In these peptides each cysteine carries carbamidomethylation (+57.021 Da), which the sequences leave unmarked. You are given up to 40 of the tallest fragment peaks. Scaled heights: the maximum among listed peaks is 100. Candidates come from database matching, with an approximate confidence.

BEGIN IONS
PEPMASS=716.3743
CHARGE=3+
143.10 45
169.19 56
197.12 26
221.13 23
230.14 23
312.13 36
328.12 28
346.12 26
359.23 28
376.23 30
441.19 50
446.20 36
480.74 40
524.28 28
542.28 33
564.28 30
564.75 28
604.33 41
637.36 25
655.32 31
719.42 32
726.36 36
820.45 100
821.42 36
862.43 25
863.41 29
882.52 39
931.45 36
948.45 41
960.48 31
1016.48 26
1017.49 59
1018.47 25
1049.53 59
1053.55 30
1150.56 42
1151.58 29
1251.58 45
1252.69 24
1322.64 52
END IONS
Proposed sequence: GIPVDETLATTTQTDVETKK
Confidence: strong, 90%
Other possibilities: none
Modified residues: none
Calculated mass: 2146.1005 Da
Intensity explained: 46%
Bonds covered: 9 of 19
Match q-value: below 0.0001
Source protein: Tetratricopeptide TPR_2 (Tery_3314, Q10ZA6)
Protein positions: 466-485
Species: Trichodesmium erythraeum
Observed mass: 2146.101 Da
Order not shown by the fragments: G1-L8, V16-E17, T18-K20
Labelled peaks: 376.23: y3; 604.33: y5; 719.42: y6; 820.45: y7; 948.45: y8; 1049.53: y9; 1150.56: y10; 1251.58: y11; 1322.64: y12; 359.23: y3-17; 655.32: b13-18(2+); 143.10: a2; 931.45: y8-17 or y17-18(2+); 821.42: y7 isotope; 1151.58: y10 isotope; 1252.69: y11 isotope

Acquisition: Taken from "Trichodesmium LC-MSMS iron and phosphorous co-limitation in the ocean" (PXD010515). The sample comes from Trichodesmium erythraeum IMS101. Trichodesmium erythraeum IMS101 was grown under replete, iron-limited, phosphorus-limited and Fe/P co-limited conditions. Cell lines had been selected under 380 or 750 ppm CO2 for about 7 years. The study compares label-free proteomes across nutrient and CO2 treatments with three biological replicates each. Sample details: strain: IMS101. Enzymatic digestion was performed using trypsin. Spectrometer: Orbitrap Fusion. Fragment m/z values are accurate only to about 0.5.